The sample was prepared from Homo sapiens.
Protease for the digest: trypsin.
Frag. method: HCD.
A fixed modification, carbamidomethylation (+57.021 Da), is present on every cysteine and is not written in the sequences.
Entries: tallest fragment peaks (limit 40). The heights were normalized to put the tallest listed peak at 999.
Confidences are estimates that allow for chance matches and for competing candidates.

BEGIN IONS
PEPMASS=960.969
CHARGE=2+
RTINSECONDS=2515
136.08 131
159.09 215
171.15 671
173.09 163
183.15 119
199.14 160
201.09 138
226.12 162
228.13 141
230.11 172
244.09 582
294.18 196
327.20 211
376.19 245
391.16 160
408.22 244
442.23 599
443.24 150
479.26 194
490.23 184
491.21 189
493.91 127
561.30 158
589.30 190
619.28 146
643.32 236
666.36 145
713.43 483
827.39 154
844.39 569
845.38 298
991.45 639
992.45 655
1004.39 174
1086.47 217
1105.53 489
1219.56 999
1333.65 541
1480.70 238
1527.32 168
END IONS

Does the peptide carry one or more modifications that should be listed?
No, none to report.

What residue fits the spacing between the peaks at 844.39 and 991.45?
The two peaks differ by 147.06; this matches phenylalanine (F), residue mass 147.07.

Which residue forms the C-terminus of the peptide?
K = lysine.

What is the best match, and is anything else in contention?
VVQDFIDIFSDYANFK
Match probability: 99%

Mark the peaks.
294.18 is y2 | 408.22 is y3 | 479.26 is y4 | 844.39 is y7 | 991.45 is y8 | 1219.56 is y10 | 199.14 is b2 | 327.20 is b3 | 442.23 is b4 | 589.30 is b5 | 171.15 is a2 | 561.30 is a5 | 228.13 is int. VQ | 244.09 is int. QD | 376.19 is int. DFI | 490.23 is int. VQDF | 491.21 is int. DFID | 136.08 is immonium Y | 992.45 is y8 M+1

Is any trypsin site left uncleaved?
It has none.